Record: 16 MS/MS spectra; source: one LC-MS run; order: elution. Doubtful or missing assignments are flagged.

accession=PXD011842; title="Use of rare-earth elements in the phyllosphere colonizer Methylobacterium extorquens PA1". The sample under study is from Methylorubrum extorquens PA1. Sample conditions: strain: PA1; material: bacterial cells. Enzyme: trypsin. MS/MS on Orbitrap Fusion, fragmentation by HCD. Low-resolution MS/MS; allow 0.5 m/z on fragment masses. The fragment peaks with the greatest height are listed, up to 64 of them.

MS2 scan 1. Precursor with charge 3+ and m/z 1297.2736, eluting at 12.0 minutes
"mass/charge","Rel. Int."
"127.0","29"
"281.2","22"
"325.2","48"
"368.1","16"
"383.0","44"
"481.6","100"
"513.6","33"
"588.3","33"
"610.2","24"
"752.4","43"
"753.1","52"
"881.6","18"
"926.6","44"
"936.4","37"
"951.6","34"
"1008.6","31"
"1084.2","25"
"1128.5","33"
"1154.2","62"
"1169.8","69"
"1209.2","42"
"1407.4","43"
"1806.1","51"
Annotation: none
Top hit: none found
Precursor neutral mass: 3888.799 Da

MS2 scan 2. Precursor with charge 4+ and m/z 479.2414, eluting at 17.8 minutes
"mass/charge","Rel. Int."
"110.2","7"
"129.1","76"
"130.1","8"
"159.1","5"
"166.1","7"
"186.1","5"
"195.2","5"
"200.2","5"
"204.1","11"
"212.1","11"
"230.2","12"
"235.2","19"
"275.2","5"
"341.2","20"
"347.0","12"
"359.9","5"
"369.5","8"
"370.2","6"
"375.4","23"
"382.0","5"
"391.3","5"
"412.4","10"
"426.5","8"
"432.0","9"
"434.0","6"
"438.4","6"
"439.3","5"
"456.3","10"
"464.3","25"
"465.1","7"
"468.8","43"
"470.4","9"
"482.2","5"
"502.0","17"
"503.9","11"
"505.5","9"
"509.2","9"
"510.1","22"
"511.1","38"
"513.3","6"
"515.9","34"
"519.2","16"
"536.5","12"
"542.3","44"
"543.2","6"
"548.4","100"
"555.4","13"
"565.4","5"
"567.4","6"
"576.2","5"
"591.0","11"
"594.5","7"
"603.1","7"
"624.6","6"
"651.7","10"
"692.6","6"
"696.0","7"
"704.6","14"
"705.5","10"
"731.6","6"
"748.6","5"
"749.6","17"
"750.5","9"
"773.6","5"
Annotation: none
Top hit: no peptide assigned
Precursor neutral mass: 1912.936 Da

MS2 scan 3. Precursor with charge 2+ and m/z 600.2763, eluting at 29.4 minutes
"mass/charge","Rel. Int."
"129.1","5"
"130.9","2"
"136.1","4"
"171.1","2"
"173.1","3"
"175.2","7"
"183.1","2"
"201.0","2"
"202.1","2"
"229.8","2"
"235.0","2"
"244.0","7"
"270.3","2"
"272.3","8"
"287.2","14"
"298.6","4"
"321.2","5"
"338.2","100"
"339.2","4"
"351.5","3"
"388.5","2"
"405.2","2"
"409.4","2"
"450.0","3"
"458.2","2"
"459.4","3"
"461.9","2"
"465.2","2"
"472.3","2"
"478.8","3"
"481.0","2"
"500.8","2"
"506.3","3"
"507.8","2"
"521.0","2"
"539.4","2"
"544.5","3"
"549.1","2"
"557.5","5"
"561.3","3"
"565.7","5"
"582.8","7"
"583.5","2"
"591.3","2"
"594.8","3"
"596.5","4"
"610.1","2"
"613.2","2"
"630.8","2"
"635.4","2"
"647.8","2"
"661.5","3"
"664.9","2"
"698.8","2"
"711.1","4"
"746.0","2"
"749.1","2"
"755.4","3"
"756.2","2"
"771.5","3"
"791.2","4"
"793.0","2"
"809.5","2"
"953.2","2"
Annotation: none
Top hit: no peptide assigned
Precursor neutral mass: 1198.538 Da

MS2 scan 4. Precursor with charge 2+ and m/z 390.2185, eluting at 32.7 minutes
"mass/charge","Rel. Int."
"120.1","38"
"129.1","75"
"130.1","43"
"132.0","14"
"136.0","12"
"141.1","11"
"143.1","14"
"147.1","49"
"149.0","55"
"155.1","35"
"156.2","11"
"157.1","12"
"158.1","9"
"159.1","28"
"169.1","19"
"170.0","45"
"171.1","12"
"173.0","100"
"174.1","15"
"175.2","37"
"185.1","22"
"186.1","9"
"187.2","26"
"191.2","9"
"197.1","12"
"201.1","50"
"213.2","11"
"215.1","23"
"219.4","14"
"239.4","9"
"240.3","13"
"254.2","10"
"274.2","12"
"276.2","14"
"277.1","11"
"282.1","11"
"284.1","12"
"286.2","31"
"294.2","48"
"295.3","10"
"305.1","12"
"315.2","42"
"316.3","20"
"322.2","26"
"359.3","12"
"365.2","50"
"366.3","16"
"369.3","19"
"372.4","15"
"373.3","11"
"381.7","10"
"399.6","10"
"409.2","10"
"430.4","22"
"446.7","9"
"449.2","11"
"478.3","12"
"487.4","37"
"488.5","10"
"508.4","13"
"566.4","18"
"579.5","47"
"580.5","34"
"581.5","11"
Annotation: 147.1 is y1 | 294.2 is y2 | 365.2 is y3 | 478.3 is y4 | 579.5 is y5 | 201.1 is b2 | 129.1 is y1-H2O | 276.2 is y2-H2O | 284.1 is b3-H2O | 173.0 is a2 | 274.2 is a3 | 120.1 is imm F | 366.3 is y3 iso1
Top hit: AETIAFK
Probability correct: 90%
Also possible: nothing close
Chemical formula: C36H58N8O11
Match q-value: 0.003
Precursor neutral mass: 778.422 Da

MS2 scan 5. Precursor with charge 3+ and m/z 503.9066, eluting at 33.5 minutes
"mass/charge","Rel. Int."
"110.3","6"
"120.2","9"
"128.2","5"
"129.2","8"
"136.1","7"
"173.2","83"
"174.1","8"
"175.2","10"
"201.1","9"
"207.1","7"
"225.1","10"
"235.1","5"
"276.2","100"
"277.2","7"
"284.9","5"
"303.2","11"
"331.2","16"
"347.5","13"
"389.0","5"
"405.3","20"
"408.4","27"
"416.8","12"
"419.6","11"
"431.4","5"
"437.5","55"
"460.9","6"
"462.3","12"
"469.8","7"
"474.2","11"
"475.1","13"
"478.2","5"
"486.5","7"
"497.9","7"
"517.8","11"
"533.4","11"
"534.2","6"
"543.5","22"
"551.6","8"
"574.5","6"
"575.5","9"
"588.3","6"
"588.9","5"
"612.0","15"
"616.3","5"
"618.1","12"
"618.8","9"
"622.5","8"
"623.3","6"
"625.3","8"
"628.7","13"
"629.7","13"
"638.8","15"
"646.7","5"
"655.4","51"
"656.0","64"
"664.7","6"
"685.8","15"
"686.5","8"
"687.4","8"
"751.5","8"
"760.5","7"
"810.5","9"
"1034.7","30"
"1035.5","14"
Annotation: 175.2 is y1 | 276.2 is y2 | 405.3 is y6^2+ | 469.8 is y7^2+ | 543.5 is y8^2+ | 612.0 is y9^2+ | 655.4 is y10^2+ | 437.5 is y10^3+ | 475.1 is y11^3+ | 201.1 is b2 | 618.1 is b10^2+ | 460.9 is y7-H2O^2+ | 173.2 is a2 | 408.4 is y9^3+ or b7^2+ | 110.3 is imm H | 120.2 is imm F
Top hit: SISHFEDRFDTR
Probability correct: 98%
Also possible: nothing close
Chemical formula: C65H96N20O22
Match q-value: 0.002
Precursor neutral mass: 1508.698 Da

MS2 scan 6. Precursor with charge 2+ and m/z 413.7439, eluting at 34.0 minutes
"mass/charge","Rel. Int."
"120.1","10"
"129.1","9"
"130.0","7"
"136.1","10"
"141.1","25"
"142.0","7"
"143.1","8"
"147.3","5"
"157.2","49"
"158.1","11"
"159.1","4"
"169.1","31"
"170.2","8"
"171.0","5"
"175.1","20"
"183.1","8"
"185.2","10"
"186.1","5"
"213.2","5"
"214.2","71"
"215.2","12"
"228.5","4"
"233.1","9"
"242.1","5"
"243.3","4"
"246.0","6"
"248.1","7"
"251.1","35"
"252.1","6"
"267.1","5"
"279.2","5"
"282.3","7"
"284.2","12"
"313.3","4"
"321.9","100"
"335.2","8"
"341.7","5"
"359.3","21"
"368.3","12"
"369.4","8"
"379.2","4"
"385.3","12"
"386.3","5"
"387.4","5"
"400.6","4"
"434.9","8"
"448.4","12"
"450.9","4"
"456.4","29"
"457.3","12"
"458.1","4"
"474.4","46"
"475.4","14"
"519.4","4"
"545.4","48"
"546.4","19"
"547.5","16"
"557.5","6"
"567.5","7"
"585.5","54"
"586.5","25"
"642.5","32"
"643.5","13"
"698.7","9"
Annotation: 359.3 is y3 | 474.4 is y4 | 545.4 is y5 | 642.5 is y6 | 321.9 is y6^2+ | 185.2 is b2 | 282.3 is b3 | 456.4 is y4-H2O | 157.2 is a2 or y1-H2O | 475.4 is y4 iso1 | 546.4 is y5 iso1 | 643.5 is y6 iso1
Top hit: AIPADIAR
Probability correct: 90%
Also possible: nothing close
Chemical formula: C36H63N11O11
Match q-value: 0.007
Species: Methylorubrum extorquens
Precursor neutral mass: 825.473 Da

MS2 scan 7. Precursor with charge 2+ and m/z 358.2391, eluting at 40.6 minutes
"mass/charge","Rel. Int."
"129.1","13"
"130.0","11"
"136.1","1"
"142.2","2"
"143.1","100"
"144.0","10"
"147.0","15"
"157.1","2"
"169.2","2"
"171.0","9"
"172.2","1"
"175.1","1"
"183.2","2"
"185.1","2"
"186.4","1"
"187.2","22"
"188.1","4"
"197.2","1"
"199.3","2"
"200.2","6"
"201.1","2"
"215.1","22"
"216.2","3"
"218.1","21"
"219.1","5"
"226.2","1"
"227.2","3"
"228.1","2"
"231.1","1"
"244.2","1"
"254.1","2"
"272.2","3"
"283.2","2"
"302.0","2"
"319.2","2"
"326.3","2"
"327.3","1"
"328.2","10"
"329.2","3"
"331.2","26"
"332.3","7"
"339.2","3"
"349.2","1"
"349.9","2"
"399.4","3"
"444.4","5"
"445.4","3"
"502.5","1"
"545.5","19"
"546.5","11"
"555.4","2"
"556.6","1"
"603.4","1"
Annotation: 147.0 is y1 | 218.1 is y2 | 331.2 is y3 | 444.4 is y4 | 545.5 is y5 | 171.0 is b2 | 272.2 is b3 | 129.1 is y1-H2O | 200.2 is y2-H2O | 254.1 is b3-H2O | 143.1 is a2
Top hit: GITILAK
Probability correct: 95%
Also possible: nothing close
Chemical formula: C33H62N8O9
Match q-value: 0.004
Species: Methylorubrum extorquens
Precursor neutral mass: 714.464 Da

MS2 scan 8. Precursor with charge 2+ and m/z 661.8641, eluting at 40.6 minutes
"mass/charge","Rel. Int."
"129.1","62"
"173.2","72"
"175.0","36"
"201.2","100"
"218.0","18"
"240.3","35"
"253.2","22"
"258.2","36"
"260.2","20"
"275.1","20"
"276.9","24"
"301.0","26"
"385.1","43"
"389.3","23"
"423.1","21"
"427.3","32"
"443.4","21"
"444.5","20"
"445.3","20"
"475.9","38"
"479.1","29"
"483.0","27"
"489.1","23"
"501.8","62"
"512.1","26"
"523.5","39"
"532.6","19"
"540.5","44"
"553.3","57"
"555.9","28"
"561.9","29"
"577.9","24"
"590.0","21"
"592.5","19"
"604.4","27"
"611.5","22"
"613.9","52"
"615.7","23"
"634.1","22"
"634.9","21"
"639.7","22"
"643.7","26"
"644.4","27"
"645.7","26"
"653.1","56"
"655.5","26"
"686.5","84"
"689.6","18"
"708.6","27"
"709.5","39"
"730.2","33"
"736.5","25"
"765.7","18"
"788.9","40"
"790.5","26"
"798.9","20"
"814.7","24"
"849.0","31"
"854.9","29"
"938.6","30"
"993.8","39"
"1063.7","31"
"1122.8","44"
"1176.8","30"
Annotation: 260.2 is y2 | 444.5 is y4 | 736.5 is y6 | 993.8 is y8 | 1122.8 is y9 | 561.9 is y9^2+ | 611.5 is y10^2+ | 201.2 is b2 | 475.9 is b8^2+ | 1063.7 is b9 | 532.6 is b9^2+ | 1176.8 is b10 | 173.2 is a2 | 653.1 is precursor-H2O^2+
Top hit: TVEEKYEAIIK
Probability correct: 90%
Also possible: nothing close
Chemical formula: C60H99N13O20
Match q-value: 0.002
Species: Methylorubrum extorquens
Precursor neutral mass: 1321.714 Da

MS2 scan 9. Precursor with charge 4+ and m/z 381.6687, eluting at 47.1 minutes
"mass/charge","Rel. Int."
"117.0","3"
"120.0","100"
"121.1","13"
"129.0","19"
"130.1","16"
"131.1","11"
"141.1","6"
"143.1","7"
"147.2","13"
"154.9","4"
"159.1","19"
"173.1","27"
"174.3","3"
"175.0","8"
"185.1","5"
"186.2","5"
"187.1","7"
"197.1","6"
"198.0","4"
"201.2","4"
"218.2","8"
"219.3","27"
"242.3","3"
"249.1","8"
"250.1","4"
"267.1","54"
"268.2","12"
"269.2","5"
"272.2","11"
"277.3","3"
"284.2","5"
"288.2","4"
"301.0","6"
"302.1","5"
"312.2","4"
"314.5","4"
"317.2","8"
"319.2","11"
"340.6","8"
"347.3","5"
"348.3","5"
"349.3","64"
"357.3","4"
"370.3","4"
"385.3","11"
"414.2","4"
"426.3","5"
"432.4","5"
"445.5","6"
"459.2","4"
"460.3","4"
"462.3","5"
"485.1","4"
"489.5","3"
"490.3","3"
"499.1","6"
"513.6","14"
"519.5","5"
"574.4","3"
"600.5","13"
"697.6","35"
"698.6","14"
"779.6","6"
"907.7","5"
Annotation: none
Top hit: unassigned
Precursor neutral mass: 1522.646 Da

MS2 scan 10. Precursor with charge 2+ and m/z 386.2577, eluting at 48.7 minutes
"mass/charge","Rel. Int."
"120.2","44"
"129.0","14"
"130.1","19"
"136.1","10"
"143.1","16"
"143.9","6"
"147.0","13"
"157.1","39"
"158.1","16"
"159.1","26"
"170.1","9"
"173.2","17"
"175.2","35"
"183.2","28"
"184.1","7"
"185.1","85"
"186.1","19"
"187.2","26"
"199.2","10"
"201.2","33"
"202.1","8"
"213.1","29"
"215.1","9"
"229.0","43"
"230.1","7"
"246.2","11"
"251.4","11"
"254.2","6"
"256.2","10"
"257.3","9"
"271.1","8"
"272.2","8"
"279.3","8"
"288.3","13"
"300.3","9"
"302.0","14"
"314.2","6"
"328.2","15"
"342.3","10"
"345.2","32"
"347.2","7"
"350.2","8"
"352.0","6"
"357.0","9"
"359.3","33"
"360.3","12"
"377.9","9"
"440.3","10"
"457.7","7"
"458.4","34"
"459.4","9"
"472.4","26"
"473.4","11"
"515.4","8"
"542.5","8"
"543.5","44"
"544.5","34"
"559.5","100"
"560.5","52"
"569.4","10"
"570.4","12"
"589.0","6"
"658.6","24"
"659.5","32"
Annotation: 175.2 is y1 | 288.3 is y2 | 345.2 is y3 | 458.4 is y4 | 559.5 is y5 | 658.6 is y6 | 213.1 is b2 | 314.2 is b3 | 328.2 is y3-NH3 | 542.5 is y5-NH3 | 459.4 is y4 iso1
Top hit: LVTLGIR
Probability correct: 95%
Also possible: nothing close
Chemical formula: C35H66N10O9
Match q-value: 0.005
Precursor neutral mass: 770.501 Da

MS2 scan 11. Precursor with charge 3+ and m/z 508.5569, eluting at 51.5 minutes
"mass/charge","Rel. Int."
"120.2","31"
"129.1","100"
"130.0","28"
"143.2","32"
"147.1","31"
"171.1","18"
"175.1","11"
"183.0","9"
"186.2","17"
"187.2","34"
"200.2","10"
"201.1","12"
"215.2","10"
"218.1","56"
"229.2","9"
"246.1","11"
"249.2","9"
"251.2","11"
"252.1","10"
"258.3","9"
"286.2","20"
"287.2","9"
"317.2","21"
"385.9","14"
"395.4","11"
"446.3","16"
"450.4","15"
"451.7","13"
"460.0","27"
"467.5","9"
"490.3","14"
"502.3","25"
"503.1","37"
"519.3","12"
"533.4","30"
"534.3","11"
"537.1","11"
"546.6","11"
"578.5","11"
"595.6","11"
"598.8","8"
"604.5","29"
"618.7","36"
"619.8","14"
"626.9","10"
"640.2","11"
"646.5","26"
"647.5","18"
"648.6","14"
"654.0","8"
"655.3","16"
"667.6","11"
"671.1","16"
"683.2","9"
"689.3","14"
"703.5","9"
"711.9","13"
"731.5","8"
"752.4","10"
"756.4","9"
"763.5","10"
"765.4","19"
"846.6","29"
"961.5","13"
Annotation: none
Top hit: unidentified
Precursor neutral mass: 1522.649 Da

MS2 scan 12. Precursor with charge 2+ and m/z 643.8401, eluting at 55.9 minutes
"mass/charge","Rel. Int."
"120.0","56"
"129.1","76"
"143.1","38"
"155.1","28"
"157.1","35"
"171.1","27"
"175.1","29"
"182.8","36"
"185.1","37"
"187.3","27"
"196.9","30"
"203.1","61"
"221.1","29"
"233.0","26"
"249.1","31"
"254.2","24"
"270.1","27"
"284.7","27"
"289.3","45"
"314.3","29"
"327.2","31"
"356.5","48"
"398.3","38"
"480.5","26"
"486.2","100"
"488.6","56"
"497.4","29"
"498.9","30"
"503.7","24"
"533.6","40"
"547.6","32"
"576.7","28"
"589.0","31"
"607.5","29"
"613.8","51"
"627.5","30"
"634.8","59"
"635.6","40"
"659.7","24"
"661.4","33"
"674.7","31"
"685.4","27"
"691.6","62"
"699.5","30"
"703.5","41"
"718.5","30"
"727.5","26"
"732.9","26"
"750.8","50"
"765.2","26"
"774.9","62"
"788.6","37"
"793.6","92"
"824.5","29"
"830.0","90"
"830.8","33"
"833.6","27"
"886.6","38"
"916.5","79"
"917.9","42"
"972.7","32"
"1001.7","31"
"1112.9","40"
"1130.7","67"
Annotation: none
Top hit: not identified
Precursor neutral mass: 1285.666 Da

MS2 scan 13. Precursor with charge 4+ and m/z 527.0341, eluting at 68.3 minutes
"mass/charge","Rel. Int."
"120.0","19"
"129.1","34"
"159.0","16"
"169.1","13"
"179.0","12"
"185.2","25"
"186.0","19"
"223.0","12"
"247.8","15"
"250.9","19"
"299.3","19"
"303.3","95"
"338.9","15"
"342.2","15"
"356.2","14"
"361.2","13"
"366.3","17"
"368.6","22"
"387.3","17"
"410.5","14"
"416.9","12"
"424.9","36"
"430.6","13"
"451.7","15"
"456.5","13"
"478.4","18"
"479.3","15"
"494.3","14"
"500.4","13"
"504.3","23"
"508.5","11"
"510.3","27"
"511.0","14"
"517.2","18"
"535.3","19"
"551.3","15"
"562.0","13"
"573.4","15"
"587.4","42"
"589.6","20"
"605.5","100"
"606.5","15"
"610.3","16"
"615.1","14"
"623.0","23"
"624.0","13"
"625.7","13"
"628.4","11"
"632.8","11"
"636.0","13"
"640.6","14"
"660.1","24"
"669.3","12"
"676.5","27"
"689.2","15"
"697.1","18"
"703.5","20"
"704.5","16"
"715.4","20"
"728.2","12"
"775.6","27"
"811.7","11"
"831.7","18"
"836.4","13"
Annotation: 361.2 is y3 | 508.5 is y4 | 605.5 is y5 | 303.3 is y5^2+ | 676.5 is y6 | 342.2 is b4 | 587.4 is b12^2+ | 623.0 is b13^2+ | 715.4 is b15^2+ | 120.0 is imm F | 606.5 is y5 iso1
Top hit: GKGVDDAFKAIAAGQAPFVSR
Probability correct: 95%
Also possible: nothing close
Chemical formula: C94H149N27O28
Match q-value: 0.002
Precursor neutral mass: 2104.107 Da

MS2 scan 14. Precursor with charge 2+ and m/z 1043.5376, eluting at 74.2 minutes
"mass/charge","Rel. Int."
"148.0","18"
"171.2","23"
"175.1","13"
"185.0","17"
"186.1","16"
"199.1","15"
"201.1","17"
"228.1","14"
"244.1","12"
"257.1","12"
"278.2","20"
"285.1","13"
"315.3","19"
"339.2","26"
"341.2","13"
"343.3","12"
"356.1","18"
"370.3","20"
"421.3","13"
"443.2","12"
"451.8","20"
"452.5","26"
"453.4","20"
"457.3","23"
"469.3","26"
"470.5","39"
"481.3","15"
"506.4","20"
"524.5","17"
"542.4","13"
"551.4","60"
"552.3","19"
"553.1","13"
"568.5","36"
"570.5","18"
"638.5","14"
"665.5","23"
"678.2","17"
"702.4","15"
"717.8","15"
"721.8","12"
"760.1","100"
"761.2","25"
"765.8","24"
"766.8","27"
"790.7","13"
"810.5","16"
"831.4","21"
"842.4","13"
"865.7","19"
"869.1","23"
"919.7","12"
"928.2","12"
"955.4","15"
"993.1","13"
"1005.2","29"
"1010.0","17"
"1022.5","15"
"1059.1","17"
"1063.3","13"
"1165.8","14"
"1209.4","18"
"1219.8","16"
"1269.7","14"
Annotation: none
Top hit: none found
Precursor neutral mass: 2085.061 Da

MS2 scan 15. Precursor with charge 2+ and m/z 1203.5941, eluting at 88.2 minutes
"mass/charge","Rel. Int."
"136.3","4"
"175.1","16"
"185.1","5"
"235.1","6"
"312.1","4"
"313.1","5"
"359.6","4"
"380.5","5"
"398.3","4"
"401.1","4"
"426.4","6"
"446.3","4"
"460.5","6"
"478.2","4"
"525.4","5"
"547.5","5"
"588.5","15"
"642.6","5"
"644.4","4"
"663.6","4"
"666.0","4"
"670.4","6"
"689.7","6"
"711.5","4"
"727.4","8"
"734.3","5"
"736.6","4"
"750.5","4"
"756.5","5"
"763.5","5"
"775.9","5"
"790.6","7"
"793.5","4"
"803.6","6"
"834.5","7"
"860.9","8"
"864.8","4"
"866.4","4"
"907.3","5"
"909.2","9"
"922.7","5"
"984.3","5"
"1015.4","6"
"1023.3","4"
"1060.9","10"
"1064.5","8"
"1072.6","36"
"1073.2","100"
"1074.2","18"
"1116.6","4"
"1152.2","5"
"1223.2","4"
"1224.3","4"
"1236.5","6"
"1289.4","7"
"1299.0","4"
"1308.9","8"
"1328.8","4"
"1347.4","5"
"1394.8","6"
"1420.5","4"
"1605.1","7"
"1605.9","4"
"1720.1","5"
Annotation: none
Top hit: no peptide assigned
Precursor neutral mass: 2405.174 Da

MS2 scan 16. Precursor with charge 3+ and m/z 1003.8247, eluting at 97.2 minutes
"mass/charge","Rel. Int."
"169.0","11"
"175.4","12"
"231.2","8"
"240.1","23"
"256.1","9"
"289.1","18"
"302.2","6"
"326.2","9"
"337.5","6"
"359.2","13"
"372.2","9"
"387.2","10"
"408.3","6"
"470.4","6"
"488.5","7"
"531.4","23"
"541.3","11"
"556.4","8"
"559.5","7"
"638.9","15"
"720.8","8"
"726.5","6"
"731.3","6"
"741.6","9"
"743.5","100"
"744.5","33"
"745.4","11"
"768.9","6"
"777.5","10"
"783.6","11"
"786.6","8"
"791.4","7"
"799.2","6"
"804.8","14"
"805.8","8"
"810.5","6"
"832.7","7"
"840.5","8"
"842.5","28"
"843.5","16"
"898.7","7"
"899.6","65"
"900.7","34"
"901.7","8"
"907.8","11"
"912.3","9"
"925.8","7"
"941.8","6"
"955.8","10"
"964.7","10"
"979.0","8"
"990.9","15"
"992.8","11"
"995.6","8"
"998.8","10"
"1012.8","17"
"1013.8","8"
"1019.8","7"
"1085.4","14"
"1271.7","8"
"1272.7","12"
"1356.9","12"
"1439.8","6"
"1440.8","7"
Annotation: 175.4 is y1 | 289.1 is y2 | 531.4 is y4 | 743.5 is y6 | 372.2 is y6^2+ | 842.5 is y7 | 899.6 is y8 | 1012.8 is y9 | 256.1 is b3 | 387.2 is b4 | 1271.7 is b11 | 1439.8 is b13 | 720.8 is b13^2+ | 768.9 is b14^2+ | 804.8 is b15^2+ | 726.5 is y6-NH3 | 995.6 is y9-NH3 | 559.5 is a6 | 744.5 is y6 iso1 | 843.5 is y7 iso1 | 900.7 is y8 iso1 | 1013.8 is y9 iso1
Top hit: LAAMEAMWHTEPAPAAFTAIGVPDLENR
Probability correct: 90%
Also possible: nothing close
Chemical formula: C134H205N35O40S2
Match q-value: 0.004
Species: Methylorubrum extorquens
Precursor neutral mass: 3008.452 Da